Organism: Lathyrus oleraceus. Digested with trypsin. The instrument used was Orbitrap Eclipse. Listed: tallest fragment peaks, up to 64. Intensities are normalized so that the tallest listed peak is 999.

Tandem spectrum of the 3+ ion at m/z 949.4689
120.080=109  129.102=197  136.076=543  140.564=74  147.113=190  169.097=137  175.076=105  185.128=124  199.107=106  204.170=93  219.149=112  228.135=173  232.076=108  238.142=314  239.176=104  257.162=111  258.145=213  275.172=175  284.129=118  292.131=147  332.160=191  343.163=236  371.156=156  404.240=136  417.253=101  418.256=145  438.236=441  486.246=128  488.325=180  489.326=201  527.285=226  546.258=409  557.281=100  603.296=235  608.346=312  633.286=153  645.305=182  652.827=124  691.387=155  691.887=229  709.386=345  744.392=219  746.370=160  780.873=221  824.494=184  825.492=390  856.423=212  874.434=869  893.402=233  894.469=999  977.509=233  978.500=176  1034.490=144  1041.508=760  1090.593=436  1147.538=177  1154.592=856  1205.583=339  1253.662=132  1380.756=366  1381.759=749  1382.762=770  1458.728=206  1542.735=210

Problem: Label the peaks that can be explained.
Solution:
147.113  y1+
275.172  y2+
438.236  y3+
608.346  y5+
709.386  y6+
894.469  y8+
1041.508  y9+
1154.592  y10+
1253.662  y11+
1542.735  y14+
185.128  b2+
527.285  b5+
874.434  b8+
1205.583  b11+
129.102  y1-H2O+
257.162  y2-H2O+
258.145  y2-NH3+
691.387  y6-H2O+
977.509  y9-CH4SO+
1090.593  y10-CH4SO+
856.423  b8-H2O+
169.097  int. PA
228.135  int. VQ
292.131  int. YQ
332.160  int. YPA
343.163  int. VQD
546.258  int. PAYVD
633.286  int. PAYVDS
136.076  imm. Y

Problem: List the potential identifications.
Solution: IAVQDPSYPAYVDSSVIM[Oxidation]GQTGLYQK
Confidence: confident, 99%